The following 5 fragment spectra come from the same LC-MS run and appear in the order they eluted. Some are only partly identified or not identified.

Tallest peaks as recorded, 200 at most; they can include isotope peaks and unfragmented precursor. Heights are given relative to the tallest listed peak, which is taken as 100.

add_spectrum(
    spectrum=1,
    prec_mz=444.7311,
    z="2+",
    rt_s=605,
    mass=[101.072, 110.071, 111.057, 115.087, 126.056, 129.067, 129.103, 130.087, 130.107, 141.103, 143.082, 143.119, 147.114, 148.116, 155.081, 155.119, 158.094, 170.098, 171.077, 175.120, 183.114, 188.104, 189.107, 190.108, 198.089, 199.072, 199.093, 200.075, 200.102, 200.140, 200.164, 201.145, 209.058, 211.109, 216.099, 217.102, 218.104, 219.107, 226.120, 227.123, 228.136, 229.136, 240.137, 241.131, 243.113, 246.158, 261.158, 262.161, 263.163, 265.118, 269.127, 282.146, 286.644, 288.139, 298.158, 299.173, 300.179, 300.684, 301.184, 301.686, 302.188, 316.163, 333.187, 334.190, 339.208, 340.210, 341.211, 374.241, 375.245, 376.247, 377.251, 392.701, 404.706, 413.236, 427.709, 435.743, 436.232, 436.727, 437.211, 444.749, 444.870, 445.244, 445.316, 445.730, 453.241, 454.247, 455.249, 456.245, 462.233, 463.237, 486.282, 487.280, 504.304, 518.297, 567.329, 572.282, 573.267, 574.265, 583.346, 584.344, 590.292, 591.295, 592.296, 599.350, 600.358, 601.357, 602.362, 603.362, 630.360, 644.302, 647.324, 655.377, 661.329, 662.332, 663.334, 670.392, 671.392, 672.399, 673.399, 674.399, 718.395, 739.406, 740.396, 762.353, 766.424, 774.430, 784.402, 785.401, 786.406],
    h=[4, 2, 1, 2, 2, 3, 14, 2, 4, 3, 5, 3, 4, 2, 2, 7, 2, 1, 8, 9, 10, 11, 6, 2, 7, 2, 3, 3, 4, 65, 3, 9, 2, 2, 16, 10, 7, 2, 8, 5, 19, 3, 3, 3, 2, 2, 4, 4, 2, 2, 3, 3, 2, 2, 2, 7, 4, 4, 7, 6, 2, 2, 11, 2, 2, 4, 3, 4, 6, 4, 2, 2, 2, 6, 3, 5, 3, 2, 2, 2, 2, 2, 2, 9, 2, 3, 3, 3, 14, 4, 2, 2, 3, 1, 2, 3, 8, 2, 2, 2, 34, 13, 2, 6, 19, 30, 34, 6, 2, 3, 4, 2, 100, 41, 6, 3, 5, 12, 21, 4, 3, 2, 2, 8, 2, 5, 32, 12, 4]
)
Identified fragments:
- 175.120: y1
- 246.158: y2
- 333.187: y3
- 590.292: y5
- 661.329: y6
- 228.136: b2
- 299.173: b3
- 158.094: y1-NH3
- 316.163: y3-NH3
- 572.282: y5-H2O
- 573.267: y5-NH3
- 286.644: y5-H2O++
- 644.302: y6-NH3
- 211.109: b2-NH3
- 282.146: b3-NH3
- 200.140: a2
- 101.072: Q immonium
- 201.145: a2 isotope
- 334.190: y3 isotope
- 574.265: y5-NH3 isotope
- 591.295: y5 isotope
- 592.296: y5 2nd isotope
- 662.332: y6 isotope
- 663.334: y6 2nd isotope
Potential peptides: {"NLAEQSAR": "70%"}

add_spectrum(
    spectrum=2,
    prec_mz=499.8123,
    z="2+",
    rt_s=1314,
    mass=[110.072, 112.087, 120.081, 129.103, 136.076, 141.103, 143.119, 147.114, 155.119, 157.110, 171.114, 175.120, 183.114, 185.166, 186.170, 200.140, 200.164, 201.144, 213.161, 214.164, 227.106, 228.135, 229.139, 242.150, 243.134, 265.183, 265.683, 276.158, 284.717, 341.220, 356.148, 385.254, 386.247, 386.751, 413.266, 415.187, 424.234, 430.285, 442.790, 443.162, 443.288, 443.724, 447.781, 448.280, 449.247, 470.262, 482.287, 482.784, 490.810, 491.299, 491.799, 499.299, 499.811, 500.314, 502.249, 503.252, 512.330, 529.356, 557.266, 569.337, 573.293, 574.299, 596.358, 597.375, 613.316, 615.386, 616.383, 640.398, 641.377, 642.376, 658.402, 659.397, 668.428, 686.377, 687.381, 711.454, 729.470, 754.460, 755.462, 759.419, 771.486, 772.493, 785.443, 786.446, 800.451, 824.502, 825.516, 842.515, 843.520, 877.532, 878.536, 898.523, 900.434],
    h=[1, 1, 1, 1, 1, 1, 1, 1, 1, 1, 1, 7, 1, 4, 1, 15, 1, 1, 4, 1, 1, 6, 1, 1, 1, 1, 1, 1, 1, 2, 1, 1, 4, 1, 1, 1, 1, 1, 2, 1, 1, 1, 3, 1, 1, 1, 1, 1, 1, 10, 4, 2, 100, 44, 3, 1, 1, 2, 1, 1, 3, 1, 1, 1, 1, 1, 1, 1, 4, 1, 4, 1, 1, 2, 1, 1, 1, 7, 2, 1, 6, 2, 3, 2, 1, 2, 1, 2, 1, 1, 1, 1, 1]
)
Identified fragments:
- 175.120: y1
- 529.356: y4
- 265.183: y4++
- 658.402: y5
- 771.486: y6
- 386.247: y6++
- 442.790: y7++
- 228.135: b2
- 341.220: b3
- 470.262: b4
- 569.337: b5
- 824.502: b7
- 157.110: y1-H2O
- 413.266: y3-NH3
- 512.330: y4-NH3
- 640.398: y5-H2O
- 641.377: y5-NH3
- 754.460: y6-NH3
- 200.140: a2
- 490.810: parent-H2O++
- 491.299: parent-NH3++
- 499.811: parent++
- 243.134: internal-LE
- 112.087: R-NH3 immonium
- 201.144: a2 isotope
- 229.139: b2 isotope
- 265.683: y4++ isotope
- 386.751: y6++ isotope
- 443.288: y7++ isotope
- 491.799: parent-NH3++ isotope
- 500.314: parent++ isotope
- 642.376: y5-NH3 isotope
- 755.462: y6-NH3 isotope
- 772.493: y6 isotope
Potential peptides: {"NILEVVRR": "90%"}

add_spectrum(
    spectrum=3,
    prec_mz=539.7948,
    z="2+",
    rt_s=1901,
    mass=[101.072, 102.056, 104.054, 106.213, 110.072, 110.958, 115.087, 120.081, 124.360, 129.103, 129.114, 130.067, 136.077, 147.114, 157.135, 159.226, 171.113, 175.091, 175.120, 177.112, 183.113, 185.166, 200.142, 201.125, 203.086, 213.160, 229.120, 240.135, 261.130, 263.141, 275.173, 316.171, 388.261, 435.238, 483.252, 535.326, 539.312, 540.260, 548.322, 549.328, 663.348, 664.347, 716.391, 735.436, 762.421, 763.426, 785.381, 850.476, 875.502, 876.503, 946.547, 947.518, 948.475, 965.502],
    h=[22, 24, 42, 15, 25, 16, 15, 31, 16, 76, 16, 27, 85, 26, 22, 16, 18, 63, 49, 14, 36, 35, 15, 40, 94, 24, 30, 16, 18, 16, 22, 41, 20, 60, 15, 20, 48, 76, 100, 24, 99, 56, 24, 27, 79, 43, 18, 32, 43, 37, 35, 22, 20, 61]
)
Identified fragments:
- 147.114: y1
- 275.173: y3
- 388.261: y4
- 535.326: y5
- 735.436: y7
- 850.476: y8
- 965.502: y9
- 483.252: y9++
- 229.120: b2
- 129.103: y1-H2O
- 948.475: y9-NH3
- 201.125: a2
- 120.081: F immonium
Potential peptides: {"LDDSLFLAGK": "95%"}
Source protein: Uncharacterized protein YPO0396 (SAMN02745219_02383, A0A1M6INZ1) | Protein positions: 136-145

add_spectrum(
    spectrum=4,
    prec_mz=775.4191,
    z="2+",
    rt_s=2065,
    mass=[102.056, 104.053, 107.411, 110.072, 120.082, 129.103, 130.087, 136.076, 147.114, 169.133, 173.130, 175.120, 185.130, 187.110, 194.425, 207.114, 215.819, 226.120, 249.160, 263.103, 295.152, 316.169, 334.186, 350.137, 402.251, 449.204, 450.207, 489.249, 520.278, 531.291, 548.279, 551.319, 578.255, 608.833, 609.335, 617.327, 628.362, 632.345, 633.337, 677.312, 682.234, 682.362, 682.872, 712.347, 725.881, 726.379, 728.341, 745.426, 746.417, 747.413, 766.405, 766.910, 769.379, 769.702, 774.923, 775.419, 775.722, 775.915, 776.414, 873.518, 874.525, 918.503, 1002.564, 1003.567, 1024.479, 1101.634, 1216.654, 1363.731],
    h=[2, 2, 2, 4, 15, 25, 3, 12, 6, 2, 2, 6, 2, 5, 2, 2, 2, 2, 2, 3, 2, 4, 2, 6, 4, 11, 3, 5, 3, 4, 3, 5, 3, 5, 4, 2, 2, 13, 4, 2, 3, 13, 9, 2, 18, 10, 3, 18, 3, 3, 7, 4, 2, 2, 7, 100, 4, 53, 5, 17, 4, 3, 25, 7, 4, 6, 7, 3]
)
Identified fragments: -
Potential peptides: not identified

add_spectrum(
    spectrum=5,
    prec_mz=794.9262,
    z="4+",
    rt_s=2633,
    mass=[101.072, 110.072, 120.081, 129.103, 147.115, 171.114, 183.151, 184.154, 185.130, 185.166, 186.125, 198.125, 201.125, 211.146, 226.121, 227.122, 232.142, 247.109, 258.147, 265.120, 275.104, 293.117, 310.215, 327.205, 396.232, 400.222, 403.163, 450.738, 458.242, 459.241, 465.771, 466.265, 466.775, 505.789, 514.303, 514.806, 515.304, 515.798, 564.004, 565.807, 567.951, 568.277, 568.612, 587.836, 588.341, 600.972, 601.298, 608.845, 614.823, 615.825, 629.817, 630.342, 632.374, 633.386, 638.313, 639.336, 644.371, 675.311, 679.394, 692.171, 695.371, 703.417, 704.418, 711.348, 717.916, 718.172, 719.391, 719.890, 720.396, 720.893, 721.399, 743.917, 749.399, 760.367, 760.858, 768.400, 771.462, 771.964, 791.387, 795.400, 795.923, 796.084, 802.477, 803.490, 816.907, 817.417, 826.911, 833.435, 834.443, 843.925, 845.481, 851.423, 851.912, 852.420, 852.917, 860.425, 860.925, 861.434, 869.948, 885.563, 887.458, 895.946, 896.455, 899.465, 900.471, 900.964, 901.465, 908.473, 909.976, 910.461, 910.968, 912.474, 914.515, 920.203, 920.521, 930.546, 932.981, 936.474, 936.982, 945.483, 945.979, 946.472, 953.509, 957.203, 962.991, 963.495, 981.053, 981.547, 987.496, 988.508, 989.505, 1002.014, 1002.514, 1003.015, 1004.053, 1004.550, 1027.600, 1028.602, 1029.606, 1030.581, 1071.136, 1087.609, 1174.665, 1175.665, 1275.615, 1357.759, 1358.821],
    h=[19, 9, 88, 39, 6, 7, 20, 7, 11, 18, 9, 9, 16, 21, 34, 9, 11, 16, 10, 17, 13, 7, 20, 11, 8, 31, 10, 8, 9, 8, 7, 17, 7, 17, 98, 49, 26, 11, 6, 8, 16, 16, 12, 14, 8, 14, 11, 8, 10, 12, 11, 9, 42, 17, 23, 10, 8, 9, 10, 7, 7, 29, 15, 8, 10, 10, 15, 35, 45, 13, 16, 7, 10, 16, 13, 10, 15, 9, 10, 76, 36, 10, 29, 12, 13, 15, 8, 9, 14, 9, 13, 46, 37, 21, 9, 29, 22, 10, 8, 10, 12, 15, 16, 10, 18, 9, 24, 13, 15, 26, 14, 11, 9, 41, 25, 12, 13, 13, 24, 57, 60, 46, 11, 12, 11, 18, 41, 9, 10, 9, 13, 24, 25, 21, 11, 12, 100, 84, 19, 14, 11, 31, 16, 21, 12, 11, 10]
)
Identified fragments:
- 147.115: y1
- 632.374: y5
- 703.417: y6
- 802.477: y7
- 930.546: y8
- 465.771: y8++
- 1027.600: y9
- 514.303: y9++
- 1174.665: y10
- 587.836: y10++
- 644.371: y11++
- 258.147: b2
- 400.222: b4
- 791.387: b7
- 760.367: b13++
- 816.907: b14++
- 860.425: b15++
- 945.483: b17++
- 1002.014: b18++
- 129.103: y1-H2O
- 505.789: y9-NH3++
- 851.423: b15-H2O++
- 851.912: b15-NH3++
- 936.474: b17-H2O++
- 101.072: Q immonium
- 120.081: F immonium
- 514.806: y9++ isotope
- 515.304: y9++ 2nd isotope
- 588.341: y10++ isotope
- 704.418: y6 isotope
- 852.420: b15-NH3++ isotope
- 852.917: b15-NH3++ 2nd isotope
- 860.925: b15++ isotope
- 861.434: b15++ 2nd isotope
- 936.982: b17-H2O++ isotope
- 945.979: b17++ isotope
- 1002.514: b18++ isotope
- 1003.015: b18++ 2nd isotope
- 1028.602: y9 isotope
- 1029.606: y9 2nd isotope
- 1175.665: y10 isotope
Potential peptides: {"KEAAPYMQKEEDVISVALFPQVAPQFLK": "45%", "KEAAPYMQKEEDVLSVALFPQVAPQFLK": "45%"}
The sequence fits with Ile and with Leu.

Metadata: The sample was taken from Desulfofundulus sp. TPOSR. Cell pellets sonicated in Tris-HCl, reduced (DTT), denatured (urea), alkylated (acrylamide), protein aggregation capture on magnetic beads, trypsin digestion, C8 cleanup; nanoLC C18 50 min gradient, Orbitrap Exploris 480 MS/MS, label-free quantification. Cleaved with trypsin. The measurements used Orbitrap Exploris 480 as the mass spectrometer and HCD for fragmentation.